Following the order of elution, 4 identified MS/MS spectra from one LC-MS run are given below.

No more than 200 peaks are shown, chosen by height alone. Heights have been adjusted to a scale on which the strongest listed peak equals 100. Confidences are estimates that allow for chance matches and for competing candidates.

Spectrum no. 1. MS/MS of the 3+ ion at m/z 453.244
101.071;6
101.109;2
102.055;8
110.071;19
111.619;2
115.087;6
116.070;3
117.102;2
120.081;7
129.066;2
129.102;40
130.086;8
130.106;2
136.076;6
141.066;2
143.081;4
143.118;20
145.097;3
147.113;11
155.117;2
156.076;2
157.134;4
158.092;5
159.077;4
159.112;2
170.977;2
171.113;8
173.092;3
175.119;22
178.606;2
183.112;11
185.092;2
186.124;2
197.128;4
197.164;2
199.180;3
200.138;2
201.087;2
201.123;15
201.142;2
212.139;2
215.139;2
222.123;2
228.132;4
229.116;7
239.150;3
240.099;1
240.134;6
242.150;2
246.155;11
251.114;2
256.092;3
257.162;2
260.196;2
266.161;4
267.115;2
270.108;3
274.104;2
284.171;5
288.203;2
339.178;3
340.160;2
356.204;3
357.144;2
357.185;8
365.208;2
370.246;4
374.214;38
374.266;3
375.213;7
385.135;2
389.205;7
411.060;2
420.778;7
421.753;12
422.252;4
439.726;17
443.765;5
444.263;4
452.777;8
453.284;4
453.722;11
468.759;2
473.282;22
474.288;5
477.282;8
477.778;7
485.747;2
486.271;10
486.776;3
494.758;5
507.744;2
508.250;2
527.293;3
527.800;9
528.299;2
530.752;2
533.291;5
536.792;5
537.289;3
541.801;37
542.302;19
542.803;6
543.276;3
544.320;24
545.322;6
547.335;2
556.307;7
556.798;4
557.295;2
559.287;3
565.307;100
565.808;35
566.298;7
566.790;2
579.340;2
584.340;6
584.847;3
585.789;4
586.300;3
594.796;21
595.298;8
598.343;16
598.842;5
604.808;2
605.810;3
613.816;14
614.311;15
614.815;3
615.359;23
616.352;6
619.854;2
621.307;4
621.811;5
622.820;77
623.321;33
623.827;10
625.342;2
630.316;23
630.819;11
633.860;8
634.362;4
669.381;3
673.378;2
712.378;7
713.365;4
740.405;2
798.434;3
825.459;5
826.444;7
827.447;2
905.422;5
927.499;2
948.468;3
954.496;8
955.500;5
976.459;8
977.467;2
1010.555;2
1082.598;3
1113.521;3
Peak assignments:
- 102.055: Imm-E
- 158.092: y(1)-17
- 175.119: y(1)
- 201.123: a(2)
- 229.116: b(2)
- 256.092: internal DGT-18
- 274.104: internal DGT
- 288.203: y(2)
- 365.208: y(6)^2+
- 421.753: y(7)^2+
- 422.252: y(7)^2+ M+1
- 486.271: y(8)^2+
- 486.776: y(8)^2+ M+1
- 527.800: y(9)-18^2+
- 528.299: y(9)-18^2+ M+1
- 536.792: y(9)^2+
- 537.289: y(9)^2+ M+1
- 556.307: y(10)-18^2+
- 556.798: y(10)-17^2+
- 557.295: y(10)-17^2+ M+1
- 565.307: y(10)^2+
- 565.808: y(10)^2+ M+1
- 598.343: y(5)-17
- 613.816: y(11)-18^2+
- 614.311: y(11)-17^2+
- 614.815: y(11)-17^2+ M+1
- 615.359: y(5)
- 622.820: y(11)^2+
- 623.321: y(11)^2+ M+1
- 623.827: y(11)^2+ M+2
- 712.378: y(6)-17
- 825.459: y(7)-17
- 954.496: y(8)-17
- 955.500: y(8)-17 M+1
Top candidate: LDGTEINGRNIR
Estimated confidence: 0.99
Next best: none
Chemical formula: C55H96N20O20
Calculated mass: 1356.7110 Da
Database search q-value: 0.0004
Source protein: Serine/arginine-rich splicing factor 6 (Srsf6, Q3TWW8)
Residues the ladder does not order: G8-N10
Probable second peptide in the scan: KQLVAREQEIAAVQAR, charge 4, m/z 453.26; its peaks: y(2) 246.155, b(2) 257.162, b(3) 370.246, y(3) 374.214, y(4) 473.282, y(5) 544.320, b(9) 1082.598

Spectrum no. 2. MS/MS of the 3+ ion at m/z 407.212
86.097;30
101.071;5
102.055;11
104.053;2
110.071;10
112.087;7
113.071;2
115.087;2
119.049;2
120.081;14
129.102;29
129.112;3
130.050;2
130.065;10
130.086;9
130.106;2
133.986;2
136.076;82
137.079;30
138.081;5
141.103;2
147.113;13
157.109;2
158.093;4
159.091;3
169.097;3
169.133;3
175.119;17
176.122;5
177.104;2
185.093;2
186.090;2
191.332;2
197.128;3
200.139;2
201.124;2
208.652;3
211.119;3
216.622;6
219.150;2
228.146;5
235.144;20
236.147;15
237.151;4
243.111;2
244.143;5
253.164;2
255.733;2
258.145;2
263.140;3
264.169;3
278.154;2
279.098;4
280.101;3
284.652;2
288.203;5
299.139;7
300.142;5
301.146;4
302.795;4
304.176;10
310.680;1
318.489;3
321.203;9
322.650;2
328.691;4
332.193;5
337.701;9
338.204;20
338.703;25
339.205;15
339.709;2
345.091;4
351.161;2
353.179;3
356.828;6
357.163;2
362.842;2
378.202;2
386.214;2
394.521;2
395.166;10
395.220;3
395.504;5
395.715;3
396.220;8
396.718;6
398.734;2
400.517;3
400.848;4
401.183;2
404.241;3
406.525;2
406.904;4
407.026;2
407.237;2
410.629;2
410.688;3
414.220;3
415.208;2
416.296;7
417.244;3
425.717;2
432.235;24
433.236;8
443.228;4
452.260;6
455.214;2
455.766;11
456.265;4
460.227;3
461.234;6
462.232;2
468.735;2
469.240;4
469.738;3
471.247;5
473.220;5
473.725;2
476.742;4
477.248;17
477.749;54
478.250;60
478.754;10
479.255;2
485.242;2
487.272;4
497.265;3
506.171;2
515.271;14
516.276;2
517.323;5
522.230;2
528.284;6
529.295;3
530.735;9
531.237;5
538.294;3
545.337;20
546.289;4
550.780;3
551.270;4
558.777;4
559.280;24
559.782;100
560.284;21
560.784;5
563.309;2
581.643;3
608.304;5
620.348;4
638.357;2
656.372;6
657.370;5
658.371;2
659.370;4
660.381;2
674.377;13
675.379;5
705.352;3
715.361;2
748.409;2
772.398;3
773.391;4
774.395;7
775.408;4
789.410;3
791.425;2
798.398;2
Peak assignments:
- 101.071: Imm-Q
- 102.055: Imm-E
- 112.087: Imm-R-17
- 120.081: Imm-F
- 129.102: y(1)-18
- 129.112: Imm-R
- 130.086: y(1)-17
- 147.113: y(1)
- 159.091: Imm-W
- 211.119: b(2)-17
- 228.146: b(2)
- 258.145: y(2)-17
- 332.193: y(3)
- 353.179: y(6)^2+
- 396.220: b(3)-18
- 414.220: b(3)
- 443.228: y(4)-18
- 461.234: y(4)
- 462.232: y(4) M+1
- 497.265: b(4)-18
- 515.271: b(4)
- 516.276: b(4) M+1
- 608.304: y(5)
- 705.352: y(6)
Top candidate: ARWTPFEGQK
Estimated confidence: 0.90
Next best: none
Chemical formula: C56H82N16O15
Calculated mass: 1218.6146 Da
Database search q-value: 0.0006
Source protein: Multifunctional protein CAD (Cad, B2RQC6)
Residues the ladder does not order: A1-R2, G8-Q9

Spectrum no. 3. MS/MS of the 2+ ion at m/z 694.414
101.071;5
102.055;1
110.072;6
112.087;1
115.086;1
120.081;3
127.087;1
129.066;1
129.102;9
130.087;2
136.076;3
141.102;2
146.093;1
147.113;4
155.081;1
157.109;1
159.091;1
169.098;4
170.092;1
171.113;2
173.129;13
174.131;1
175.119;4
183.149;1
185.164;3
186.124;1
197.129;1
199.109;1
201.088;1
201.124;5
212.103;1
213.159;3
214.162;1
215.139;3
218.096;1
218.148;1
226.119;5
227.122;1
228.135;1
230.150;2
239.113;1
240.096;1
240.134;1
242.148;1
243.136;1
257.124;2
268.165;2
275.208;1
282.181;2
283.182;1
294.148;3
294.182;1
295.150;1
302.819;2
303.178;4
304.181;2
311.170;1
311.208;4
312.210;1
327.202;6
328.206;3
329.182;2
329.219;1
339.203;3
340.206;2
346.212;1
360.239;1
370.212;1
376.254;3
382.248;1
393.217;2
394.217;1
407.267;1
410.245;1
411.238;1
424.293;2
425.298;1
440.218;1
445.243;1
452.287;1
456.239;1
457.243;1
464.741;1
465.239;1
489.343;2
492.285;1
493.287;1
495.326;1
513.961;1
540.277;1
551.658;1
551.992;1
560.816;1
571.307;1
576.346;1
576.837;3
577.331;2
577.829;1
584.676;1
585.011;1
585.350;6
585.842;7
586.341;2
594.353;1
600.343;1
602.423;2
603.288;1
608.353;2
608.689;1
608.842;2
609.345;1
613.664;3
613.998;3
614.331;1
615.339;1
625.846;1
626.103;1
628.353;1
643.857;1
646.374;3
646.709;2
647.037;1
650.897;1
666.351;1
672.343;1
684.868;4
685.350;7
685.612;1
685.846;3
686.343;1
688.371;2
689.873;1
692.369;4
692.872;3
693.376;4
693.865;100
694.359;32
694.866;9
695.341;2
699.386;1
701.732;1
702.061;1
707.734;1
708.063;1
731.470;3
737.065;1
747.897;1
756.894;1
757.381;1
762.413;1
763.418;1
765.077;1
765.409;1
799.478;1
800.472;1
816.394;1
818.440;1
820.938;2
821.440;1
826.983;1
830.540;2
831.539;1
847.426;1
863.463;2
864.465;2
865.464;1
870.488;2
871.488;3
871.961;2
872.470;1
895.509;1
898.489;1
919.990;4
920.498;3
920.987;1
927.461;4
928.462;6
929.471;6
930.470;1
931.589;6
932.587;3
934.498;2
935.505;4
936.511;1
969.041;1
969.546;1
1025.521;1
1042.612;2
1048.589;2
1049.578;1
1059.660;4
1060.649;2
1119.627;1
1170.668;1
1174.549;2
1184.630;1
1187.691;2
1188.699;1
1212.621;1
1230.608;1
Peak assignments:
- 101.071: Imm-Q
- 102.055: Imm-E
- 129.102: y(1)-18
- 130.087: y(1)-17
- 147.113: y(1)
- 173.129: a(2)
- 174.131: a(2) M+1
- 201.124: b(2)
- 275.208: y(2)
- 311.170: b(3)-18
- 329.182: b(3)
- 376.254: y(3)
- 440.218: b(4)-17
- 457.243: b(4)
- 489.343: y(4)
- 540.277: b(5)-18
- 585.350: y(10)-18^2+
- 585.842: y(10)-17^2+
- 586.341: y(10)-17^2+ M+1
- 594.353: y(10)^2+
- 602.423: y(5)
- 650.897: y(11)^2+
- 731.470: y(6)
- 830.540: y(7)
- 831.539: y(7) M+1
- 931.589: y(8)
- 932.587: y(8) M+1
- 1042.612: y(9)-17
- 1059.660: y(9)
- 1170.668: y(10)-17
- 1187.691: y(10)
- 1188.699: y(10) M+1
Top candidate: SLQQTVELLTKK
Estimated confidence: 0.99
Next best: none
Chemical formula: C61H110N16O20
Calculated mass: 1386.8082 Da
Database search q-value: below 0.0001
Residues the ladder does not order: none
Probable second peptide in the scan: LGPALATGNVVVM[+15.9949]K, charge 2, m/z 693.40; its peaks: b(2) 171.113, b(3) 268.165, y(2) 294.148, b(4) 339.203, y(3) 393.217, b(5) 452.287, y(4) 492.285, y(8) 863.463, y(9) 934.498

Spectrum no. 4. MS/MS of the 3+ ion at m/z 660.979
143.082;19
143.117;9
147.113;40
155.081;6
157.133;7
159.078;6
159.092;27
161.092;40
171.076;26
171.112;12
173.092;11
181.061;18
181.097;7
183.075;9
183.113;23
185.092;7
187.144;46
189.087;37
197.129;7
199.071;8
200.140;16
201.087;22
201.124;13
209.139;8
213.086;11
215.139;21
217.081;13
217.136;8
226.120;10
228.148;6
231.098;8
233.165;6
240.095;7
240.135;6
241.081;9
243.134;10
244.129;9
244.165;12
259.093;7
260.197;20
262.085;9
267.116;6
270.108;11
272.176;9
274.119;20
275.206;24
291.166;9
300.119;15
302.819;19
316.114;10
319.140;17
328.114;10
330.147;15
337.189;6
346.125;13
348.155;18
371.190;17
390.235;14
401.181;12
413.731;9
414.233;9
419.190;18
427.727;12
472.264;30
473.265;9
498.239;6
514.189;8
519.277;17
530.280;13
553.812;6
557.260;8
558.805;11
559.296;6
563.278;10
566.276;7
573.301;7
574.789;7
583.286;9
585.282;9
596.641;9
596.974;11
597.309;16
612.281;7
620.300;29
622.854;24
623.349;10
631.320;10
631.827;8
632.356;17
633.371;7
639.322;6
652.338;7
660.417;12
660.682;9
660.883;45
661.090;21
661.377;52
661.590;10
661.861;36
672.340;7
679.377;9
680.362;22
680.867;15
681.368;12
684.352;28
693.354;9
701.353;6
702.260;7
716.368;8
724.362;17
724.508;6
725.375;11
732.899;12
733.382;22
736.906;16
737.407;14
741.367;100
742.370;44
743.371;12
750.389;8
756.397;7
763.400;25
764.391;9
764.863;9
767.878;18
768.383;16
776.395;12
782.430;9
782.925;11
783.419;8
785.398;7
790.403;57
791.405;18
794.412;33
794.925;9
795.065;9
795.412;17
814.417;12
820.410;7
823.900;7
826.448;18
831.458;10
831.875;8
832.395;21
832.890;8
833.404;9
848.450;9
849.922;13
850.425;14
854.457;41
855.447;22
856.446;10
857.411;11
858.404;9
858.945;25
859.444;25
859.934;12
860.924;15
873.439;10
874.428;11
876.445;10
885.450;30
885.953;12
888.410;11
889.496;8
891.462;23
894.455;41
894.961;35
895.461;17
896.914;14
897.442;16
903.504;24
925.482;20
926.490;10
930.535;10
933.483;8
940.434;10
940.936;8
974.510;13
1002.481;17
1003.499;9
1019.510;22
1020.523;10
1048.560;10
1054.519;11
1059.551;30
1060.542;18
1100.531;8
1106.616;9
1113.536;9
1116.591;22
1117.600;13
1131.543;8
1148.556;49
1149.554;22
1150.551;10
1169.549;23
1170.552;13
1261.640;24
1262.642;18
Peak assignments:
- 147.113: y(1)
- 159.092: Imm-W
- 161.092: a(2)
- 171.076: b(2)-18
- 189.087: b(2)
- 275.206: y(2)
- 300.119: b(3)-18
- 328.114: internal SEE-18
- 346.125: internal SEE
- 371.190: internal IEQ
- 390.235: y(3)
- 519.277: y(4)
- 566.276: y(9)-17^2+
- 574.789: y(9)^2+
- 631.320: y(10)^2+
- 631.827: y(10)^2+ M+1
- 632.356: y(5)
- 702.260: b(6)-18
- 724.362: y(11)^2+
- 763.400: y(6)
- 767.878: y(12)^2+
- 768.383: y(12)^2+ M+1
- 823.900: y(13)-17^2+
- 832.395: y(13)^2+
- 832.890: y(13)^2+ M+1
- 873.439: y(7)-18
- 874.428: y(7)-17
- 888.410: y(14)-17^2+
- 891.462: y(7)
- 896.914: y(14)^2+
- 940.434: y(15)^2+
- 940.936: y(15)^2+ M+1
- 1002.481: y(8)-17
- 1019.510: y(8)
- 1131.543: y(9)-17
- 1148.556: y(9)
- 1149.554: y(9) M+1
- 1150.551: y(9) M+2
- 1261.640: y(10)
- 1262.642: y(10) M+1
Top candidate: TSEESWIEQQMLEDKK
Estimated confidence: 0.99
Next best: none
Chemical formula: C84H133N21O32S
Calculated mass: 1979.9146 Da
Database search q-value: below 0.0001
Source protein: OTU domain-containing protein 5 (Otud5, Q3U2S4)
Residues the ladder does not order: none

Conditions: Organism: Mus musculus. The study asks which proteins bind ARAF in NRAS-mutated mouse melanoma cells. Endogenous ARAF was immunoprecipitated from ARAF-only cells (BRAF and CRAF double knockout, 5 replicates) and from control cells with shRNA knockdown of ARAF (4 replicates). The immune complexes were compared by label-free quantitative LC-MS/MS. Conditions of this sample: strain: NRAS-mutated mouse melanoma cells; material: cultured melanoma cells; medium: HAM F-12 with 10% fetal bovine serum; extract: anti-ARAF immunoprecipitation, on-bead tryptic digest. Proteins were digested with trypsin. Instrument: Q Exactive HF-X, HCD.